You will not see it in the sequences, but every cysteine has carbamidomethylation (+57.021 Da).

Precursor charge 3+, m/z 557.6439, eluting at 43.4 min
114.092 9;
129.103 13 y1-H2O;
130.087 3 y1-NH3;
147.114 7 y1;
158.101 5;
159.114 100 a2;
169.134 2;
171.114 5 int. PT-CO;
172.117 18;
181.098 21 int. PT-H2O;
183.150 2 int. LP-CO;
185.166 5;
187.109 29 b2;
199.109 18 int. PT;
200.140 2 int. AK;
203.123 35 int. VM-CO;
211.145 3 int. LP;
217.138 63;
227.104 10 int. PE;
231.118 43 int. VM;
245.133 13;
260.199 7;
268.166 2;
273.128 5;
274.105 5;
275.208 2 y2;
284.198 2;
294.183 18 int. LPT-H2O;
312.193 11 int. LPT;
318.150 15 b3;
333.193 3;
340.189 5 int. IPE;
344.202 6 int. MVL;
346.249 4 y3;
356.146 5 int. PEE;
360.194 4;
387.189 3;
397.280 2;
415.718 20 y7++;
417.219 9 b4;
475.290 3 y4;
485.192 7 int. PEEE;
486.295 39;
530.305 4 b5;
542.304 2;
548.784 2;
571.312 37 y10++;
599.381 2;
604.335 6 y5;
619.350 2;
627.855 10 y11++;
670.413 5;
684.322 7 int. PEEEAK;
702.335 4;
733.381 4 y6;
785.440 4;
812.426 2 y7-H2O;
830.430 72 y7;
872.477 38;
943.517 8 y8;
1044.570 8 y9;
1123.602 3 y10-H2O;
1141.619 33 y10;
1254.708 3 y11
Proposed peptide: SVMVLPTIPEEEAKK (99%)
Modifications: none; Calculated monoisotopic mass: 1669.8961 Da; Precursor error: +8.3 ppm; Share of listed intensity explained: 71%; Backbone bonds with an ion: 13 of 14; Protein: Peroxiredoxin-6 (PRDX6, P30041); Protein's organism: Homo sapiens; Observed mass: 1669.910 Da; Residues the ladder does not order: S1-V2

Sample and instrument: Origin (species): Homo sapiens. Fragmentation type: HCD.